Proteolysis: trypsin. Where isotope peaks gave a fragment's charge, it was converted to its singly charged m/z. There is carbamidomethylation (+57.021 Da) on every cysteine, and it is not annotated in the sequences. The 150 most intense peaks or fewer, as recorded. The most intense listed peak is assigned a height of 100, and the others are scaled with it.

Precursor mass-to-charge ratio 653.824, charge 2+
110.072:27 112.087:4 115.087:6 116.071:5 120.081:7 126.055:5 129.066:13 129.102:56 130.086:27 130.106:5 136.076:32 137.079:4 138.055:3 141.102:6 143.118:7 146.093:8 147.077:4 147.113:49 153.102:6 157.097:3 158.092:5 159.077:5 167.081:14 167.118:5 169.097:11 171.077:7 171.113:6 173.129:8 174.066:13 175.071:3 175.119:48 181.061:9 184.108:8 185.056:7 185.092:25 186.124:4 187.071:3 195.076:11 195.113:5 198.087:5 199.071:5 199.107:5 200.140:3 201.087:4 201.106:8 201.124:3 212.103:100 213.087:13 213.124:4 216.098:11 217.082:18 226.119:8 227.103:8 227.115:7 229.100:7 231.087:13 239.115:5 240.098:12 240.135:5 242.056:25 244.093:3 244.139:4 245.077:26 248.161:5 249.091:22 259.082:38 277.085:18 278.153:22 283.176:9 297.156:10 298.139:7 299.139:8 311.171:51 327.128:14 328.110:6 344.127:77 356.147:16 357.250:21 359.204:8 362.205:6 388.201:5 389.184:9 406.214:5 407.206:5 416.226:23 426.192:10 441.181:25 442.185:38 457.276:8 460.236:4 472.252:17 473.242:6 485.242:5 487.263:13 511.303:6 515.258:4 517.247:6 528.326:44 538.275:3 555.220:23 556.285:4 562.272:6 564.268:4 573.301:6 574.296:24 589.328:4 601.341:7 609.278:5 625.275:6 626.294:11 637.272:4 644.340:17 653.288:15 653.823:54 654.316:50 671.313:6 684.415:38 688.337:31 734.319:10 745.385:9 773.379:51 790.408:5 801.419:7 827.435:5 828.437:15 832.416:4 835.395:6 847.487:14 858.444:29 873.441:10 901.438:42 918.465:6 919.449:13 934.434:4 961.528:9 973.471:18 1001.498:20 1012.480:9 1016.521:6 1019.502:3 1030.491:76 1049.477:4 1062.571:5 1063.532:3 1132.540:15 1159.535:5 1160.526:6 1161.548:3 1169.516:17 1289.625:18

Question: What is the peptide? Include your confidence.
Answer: SRLDTAEQQMK
ID confidence: very strong
Other candidates: -

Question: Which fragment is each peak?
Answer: 147.113 y1, 278.153 y2, 406.214 y3, 835.395 y7, 244.139 b2, 472.252 b4, 573.301 b5, 644.340 b6, 773.379 b7, 901.438 b8, 1160.526 b10, 129.102 y1-H2O, 130.086 y1-NH3, 388.201 y3-H2O, 389.184 y3-NH3, 517.247 y4-NH3, 227.115 b2-NH3, 745.385 a7, 873.441 a8, 1132.540 a10, 653.823 parent++, 112.087 imm R-NH3, 130.106 y1-H2O M+1

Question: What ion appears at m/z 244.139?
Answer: The ion observed at m/z 244.139 is b2. It represents the first 2 residues (SR), charge 1+.

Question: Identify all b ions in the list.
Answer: b2, b4, b5, b6, b7, b8 and b10.

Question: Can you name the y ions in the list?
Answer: y1, y2, y3 and y7.